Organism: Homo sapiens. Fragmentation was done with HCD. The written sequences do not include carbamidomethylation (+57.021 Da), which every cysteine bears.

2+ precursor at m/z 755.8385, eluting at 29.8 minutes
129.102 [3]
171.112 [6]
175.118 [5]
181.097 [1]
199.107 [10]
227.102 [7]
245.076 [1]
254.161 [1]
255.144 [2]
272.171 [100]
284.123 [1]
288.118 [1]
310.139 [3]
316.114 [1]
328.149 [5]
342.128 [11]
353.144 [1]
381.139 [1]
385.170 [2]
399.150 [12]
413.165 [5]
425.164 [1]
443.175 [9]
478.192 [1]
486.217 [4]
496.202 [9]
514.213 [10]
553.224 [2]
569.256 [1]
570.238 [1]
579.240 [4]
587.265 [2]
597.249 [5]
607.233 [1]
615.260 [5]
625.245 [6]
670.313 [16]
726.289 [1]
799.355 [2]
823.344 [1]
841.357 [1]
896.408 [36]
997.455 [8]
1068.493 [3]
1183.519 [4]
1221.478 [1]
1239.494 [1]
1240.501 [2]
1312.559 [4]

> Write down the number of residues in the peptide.
Residue count: 14.

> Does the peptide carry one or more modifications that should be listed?
No, there is none to report.

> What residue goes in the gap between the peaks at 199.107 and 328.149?
The gap comes to 129.042. The residue that fits is glutamate (E), residue mass 129.043.

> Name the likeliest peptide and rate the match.
TPEDATPEPGEDPR
Posterior probability: 99%
Also possible: none found

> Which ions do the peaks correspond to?
175.12 y1; 272.17 y2; 670.31 y6; 799.36 y7; 896.41 y8; 997.46 y9; 1068.49 y10; 1183.52 y11; 1312.56 y12; 199.11 b2; 328.15 b3; 443.18 b4; 514.21 b5; 615.26 b6; 841.36 b8; 1239.49 b12; 254.16 y2-H2O; 255.14 y2-NH3; 181.10 b2-H2O; 310.14 b3-H2O; 425.16 b4-H2O; 496.20 b5-H2O; 597.25 b6-H2O; 823.34 b8-H2O; 1221.48 b12-H2O; 171.11 a2; 486.22 a5; 587.27 a6; 227.10 int(PE); 245.08 int(ED); 284.12 int(EPG); 288.12 int(DAT); 316.11 int(EDA); 342.13 int(PED); 385.17 int(DATP); 399.15 int(PGED); 413.17 int(PEDA); 625.25 int(PEPGED)